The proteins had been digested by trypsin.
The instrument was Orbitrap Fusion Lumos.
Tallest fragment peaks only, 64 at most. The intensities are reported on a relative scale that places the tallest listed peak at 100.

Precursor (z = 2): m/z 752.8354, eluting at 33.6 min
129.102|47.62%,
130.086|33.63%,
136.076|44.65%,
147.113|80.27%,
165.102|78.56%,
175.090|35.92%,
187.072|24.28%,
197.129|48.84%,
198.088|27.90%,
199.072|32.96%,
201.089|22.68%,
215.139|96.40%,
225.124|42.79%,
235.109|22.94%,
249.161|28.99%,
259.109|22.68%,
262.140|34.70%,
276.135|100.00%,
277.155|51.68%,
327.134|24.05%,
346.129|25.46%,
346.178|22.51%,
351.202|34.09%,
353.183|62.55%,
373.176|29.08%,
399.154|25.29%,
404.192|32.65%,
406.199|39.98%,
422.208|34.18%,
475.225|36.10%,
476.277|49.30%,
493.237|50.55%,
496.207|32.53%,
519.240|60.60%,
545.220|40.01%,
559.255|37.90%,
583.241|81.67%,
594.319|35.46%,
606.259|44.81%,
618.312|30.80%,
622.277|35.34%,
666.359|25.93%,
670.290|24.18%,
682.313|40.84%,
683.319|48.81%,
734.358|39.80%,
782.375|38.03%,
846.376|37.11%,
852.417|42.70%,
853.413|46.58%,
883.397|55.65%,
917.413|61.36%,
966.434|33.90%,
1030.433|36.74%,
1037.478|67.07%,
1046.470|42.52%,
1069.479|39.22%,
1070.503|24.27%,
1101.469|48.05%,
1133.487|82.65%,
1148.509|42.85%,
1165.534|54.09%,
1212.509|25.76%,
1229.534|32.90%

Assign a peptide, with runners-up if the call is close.
* FQQAM(+15.99)EC(+57.02)GGAYVK	confident, 99%

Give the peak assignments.
276.135 b2 | 147.113 y1 | 1037.478 y10-CH4SO | 883.397 y8 | 1165.534 y11-CH4SO | 1101.469 y10 | 129.102 y1-H2O | 606.259 y11-H2O++ | 136.076 imm Y | 1030.433 y9 | 475.225 b4 | 594.319 y6 | 622.277 b5 | 966.434 y9-CH4SO | 130.086 y1-NH3 | 1229.534 y11 | 404.192 b3 | 1212.509 y11-NH3 | 670.290 y12-H2O++ | 259.109 b2-NH3